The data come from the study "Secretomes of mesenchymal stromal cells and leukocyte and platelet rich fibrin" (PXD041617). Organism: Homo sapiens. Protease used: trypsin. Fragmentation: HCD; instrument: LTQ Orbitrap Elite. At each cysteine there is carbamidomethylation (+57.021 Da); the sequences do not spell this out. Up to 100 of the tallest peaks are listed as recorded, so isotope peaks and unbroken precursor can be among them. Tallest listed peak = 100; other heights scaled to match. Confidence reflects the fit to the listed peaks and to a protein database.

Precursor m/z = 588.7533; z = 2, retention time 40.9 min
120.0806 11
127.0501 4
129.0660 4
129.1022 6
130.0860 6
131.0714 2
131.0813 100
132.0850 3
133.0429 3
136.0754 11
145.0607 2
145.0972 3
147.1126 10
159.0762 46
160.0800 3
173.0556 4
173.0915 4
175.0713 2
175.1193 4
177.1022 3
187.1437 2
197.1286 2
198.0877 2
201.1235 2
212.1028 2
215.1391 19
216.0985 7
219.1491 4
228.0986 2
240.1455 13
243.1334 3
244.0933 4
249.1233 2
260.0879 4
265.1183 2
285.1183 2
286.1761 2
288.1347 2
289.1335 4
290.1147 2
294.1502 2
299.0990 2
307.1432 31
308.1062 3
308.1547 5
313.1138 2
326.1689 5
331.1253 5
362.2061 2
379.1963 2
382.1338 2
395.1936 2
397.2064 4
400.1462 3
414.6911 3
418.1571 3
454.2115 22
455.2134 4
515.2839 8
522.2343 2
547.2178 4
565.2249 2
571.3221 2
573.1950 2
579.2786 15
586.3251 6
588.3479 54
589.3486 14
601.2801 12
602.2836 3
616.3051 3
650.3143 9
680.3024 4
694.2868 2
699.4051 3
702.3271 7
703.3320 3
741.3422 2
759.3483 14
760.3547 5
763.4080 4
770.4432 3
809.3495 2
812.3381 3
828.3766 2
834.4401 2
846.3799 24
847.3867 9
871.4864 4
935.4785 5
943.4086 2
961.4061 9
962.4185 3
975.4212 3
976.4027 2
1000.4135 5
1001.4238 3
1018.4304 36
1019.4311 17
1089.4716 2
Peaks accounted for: 147.1126 is y1 | 307.1432 is y2 | 454.2115 is y3 | 601.2801 is y4 | 702.3271 is y5 | 759.3483 is y6 | 846.3799 is y7 | 961.4061 is y8 | 1018.4304 is y9 | 1089.4716 is y10 | 159.0762 is b2 | 216.0985 is b3 | 331.1253 is b4 | 418.1571 is b5 | 129.1022 is y1-H2O | 130.0860 is y1-NH3 | 289.1335 is y2-H2O | 290.1147 is y2-NH3 | 741.3422 is y6-H2O | 828.3766 is y7-H2O | 414.6911 is y7-H2O^2 | 1000.4135 is y9-H2O | 198.0877 is b3-H2O | 313.1138 is b4-H2O | 400.1462 is b5-H2O | 131.0813 is a2 | 127.0501 is internal SG-H2O | 129.0660 is internal AG | 145.0607 is internal SG | 173.0556 is internal GD | 244.0933 is internal AGD | 249.1233 is internal TF | 260.0879 is internal GDS | 308.1062 is internal FC | 120.0806 is immonium F | 133.0429 is immonium C(cam) | 132.0850 is a2 13C | 160.0800 is b2 13C | 455.2134 is y3 13C | 602.2836 is y4 13C | 703.3320 is y5 13C | 760.3547 is y6 13C | 847.3867 is y7 13C | 1001.4238 is y9-H2O 13C | 1019.4311 is y9 13C
Putative peptide: SAGDSGTFFCK
Estimated probability: 0.99
Formula: C50H73N13O18S | Intensity explained: 63% | Organism: Homo sapiens | Cleavage: one end was not made by the enzyme